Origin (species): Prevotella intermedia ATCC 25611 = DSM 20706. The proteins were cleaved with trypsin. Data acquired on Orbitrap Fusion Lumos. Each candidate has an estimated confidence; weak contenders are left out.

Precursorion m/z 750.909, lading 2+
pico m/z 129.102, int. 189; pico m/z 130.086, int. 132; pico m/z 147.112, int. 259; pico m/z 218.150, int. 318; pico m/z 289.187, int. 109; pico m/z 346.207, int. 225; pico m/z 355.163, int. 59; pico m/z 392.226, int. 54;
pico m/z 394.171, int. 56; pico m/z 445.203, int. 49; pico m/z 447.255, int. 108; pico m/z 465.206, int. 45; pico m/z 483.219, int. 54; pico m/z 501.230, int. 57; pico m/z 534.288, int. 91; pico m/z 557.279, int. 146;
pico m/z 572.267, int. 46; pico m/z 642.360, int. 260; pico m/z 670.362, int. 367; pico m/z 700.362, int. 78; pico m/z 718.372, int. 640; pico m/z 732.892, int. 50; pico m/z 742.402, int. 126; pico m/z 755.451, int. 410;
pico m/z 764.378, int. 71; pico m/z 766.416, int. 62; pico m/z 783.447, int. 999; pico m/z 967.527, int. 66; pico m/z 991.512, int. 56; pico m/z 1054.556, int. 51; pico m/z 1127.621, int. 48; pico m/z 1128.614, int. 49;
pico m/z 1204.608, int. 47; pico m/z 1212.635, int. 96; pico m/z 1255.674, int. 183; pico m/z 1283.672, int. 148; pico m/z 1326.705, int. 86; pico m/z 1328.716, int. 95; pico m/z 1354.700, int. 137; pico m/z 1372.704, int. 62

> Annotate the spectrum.
y1-H2O (129.102) | y1-NH3 (130.086) | y1 (147.112) | y2 (218.150) | y3 (289.187) | y4 (346.207) | b8 2+ (392.226) | y5 (447.255) | int PSSTGA (501.230) | y6 (534.288) | b6 (557.279) | b7 (670.362) | y8-H2O (700.362) | y8 (718.372) | precursor-NH3 2+ (742.402) | a8 (755.451) | b8-NH3 (766.416) | b8 (783.447) | b10 (967.527) | b11 (1054.556) | b13 (1212.635) | a14 (1255.674) | b14 (1283.672) | y15-H2O (1326.705) | b15 (1354.700)

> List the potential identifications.
RAASGNIIPSSTGAAK
Confidence in the match: 0.99

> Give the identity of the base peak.
m/z 783.447 is assigned as b8, that is, the first 8 residues (RAASGNII), charge 1+.